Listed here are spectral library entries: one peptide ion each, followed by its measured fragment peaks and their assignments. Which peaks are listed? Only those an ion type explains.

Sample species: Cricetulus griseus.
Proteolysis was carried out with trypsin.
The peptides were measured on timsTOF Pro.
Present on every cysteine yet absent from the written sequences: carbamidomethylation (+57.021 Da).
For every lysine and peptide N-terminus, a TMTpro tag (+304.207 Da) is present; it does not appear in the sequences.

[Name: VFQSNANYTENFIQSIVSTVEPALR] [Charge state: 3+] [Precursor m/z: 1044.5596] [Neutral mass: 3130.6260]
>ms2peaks
120.078 <11> = imm F
136.076 <25> = imm Y
201.125 <5> = internal SI
404.285 <4> = b1
428.250 <3> = internal QSIV
439.265 <3> = y4-NH3
456.293 <12> = y4
585.334 <18> = y5
684.408 <9> = y6
785.447 <14> = y7
872.483 <38> = y8
880.490 <3> = b5
951.512 <8> = b6
971.551 <29> = y9
1084.646 <7> = y10
1171.666 <8> = y11
1228.623 <13> = b8
1282.634 <4> = y23-NH3++
1299.728 <8> = y12
1311.661 <6> = b9-H2O
1329.686 <11> = b9
1440.710 <14> = b10-H2O
1555.721 <8> = b11-NH3
1702.826 <9> = b12-NH3
1719.823 <100> = b12
1815.876 <5> = b13-NH3
1832.912 <20> = b13
2030.001 <17> = b15-H2O
2143.085 <13> = b16-H2O
2242.151 <6> = b17-H2O
2260.157 <6> = b17
2581.242 <4> = y23
Probability: 0.90